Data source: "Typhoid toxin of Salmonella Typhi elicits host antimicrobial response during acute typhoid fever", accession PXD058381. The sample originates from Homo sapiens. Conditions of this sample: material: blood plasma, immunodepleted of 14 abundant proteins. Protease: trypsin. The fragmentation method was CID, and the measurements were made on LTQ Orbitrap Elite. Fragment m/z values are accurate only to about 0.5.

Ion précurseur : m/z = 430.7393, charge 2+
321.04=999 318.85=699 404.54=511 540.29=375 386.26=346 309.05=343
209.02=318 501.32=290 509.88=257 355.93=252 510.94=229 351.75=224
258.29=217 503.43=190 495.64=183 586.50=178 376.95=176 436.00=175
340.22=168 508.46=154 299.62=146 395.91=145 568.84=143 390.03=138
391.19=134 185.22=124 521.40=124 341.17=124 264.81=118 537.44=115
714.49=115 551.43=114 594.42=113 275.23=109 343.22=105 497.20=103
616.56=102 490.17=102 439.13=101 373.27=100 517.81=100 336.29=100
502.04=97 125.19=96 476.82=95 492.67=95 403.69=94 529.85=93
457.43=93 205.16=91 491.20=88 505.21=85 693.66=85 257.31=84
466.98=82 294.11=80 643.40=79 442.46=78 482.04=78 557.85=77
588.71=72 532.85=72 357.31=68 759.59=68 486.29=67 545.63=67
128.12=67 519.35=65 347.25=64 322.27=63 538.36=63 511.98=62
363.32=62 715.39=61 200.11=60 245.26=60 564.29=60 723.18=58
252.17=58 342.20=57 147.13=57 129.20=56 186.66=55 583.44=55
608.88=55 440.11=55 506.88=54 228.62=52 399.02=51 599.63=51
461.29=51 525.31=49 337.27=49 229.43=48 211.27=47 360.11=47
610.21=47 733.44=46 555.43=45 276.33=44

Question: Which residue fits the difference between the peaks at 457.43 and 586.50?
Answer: The gap comes to 129.07. The residue that fits is glutamate (E), residue mass 129.04.

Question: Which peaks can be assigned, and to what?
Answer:
ion	m/z
b2	245.26
y2-H2O	257.31
y2	275.23
y5 2+	309.05
b3-H2O	340.22
y3	404.54
b4	457.43
y4	503.43
b5	586.50
y5-NH3	599.63
y5	616.56
b6	714.49
b6 M+1	715.39

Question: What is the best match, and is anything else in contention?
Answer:
1) EDLVEKK | fairly confident

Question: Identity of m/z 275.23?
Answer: The ion observed at m/z 275.23 is y2. It represents the last 2 residues (KK), charge 1+.